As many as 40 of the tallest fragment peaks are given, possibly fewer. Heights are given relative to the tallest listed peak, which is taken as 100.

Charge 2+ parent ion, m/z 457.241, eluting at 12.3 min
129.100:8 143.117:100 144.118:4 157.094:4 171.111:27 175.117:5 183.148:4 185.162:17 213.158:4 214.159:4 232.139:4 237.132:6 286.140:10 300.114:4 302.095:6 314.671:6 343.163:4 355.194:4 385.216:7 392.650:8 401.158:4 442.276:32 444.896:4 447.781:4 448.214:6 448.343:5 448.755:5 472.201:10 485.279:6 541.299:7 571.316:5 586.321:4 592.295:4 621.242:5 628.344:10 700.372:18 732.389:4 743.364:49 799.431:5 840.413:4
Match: AVDGEPLGR 0.99
Modified residues: none
Share of listed intensity explained: 63%
Bond coverage: 6 of 8
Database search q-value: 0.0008
From protein: Peptidyl-prolyl cis-trans isomerase A (PPIA, P62937)
Location: 11-19
Species: Homo sapiens
Neutral mass: 912.467 Da
Cleavage: one end was not made by the enzyme
Explained peaks:
- 175.117: y1
- 232.139: y2
- 442.276: y4
- 571.316: y5
- 628.344: y6
- 314.671: y6^2
- 743.364: y7
- 171.111: b2
- 286.140: b3
- 343.163: b4
- 472.201: b5
- 143.117: a2
- 302.095: DGE internal

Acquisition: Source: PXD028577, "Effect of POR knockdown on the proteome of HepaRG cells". Sample organism: Homo sapiens. Cells lysed in 8 M urea, reduced with DTT, alkylated with IAA, trypsin digested, desalted on C18. LC-MS/MS on 1290 HPLC with 6550 iFunnel QTOF, peptide mapping column, 60 min gradient, data-dependent acquisition. Sample details: strain: HepaRG; material: differentiated HepaRG cells. For digestion, trypsin was used. For these measurements the instrument was 6550 iFunnel Q-TOF LC/MS.